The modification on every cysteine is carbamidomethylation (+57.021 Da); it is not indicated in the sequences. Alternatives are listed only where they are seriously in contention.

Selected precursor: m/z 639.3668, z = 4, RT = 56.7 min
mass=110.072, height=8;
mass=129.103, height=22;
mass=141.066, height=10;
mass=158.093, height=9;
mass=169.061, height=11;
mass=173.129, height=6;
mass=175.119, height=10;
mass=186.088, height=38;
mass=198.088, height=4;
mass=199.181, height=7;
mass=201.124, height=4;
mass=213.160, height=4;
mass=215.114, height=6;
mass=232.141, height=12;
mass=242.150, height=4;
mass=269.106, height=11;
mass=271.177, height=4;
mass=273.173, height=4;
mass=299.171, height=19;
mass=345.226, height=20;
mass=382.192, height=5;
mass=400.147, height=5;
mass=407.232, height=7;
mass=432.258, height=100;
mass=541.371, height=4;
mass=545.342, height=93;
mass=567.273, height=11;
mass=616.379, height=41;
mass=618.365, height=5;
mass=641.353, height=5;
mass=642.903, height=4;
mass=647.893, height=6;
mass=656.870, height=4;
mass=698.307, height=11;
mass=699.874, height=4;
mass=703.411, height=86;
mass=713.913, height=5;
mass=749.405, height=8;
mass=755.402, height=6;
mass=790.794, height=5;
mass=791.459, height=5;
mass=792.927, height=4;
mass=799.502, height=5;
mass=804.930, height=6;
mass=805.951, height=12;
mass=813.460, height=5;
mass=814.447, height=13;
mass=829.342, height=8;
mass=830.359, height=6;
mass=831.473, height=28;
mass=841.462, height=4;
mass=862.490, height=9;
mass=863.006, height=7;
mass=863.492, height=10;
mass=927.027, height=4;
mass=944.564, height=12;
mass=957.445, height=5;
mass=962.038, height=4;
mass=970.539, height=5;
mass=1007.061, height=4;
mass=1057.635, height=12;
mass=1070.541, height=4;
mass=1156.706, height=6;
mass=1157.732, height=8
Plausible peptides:
* ANLMHMMKLSIKVLLQSALSLGR: 99%
Modified residues: none
Backbone bonds with an ion: 19 of 22
Measured neutral mass: 2553.438 Da
Residues the ladder does not order: A1-N2, M4-H5, S10-I11
Annotation:
* 432.258 = y4
* 545.342 = y5
* 703.411 = y7
* 616.379 = y6
* 186.088 = b2
* 831.473 = y8
* 345.226 = y3
* 299.171 = b3
* 814.447 = y8-NH3
* 944.564 = y9
* 232.141 = y2
* 1057.635 = y10
* 805.951 = b14 2+
* 269.106 = MH internal
* 169.061 = b2-NH3
* 698.307 = b6
* 567.273 = b5
* 175.119 = y1
* 862.490 = b15 2+
* 158.093 = a2
* 110.072 = immonium H
* 829.342 = b7
* 749.405 = b13 2+
* 407.232 = y8-H2O 2+
* 173.129 = LS-CO internal
* 1156.706 = y11
* 215.114 = y2-NH3
* 400.147 = MHM internal
* 813.460 = y8-H2O
* 382.192 = LMH internal
* 799.502 = y15 2+
* 957.445 = b8
* 201.124 = LS internal
* 642.903 = y12 2+
* 1070.541 = b9
* 242.150 = LQ internal
* 699.874 = b12 2+
* 271.177 = a3
* 273.173 = y5 2+
* 213.160 = VL internal

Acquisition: The sample was taken from Homo sapiens. Proteolysis was carried out with trypsin. Frag. method: HCD.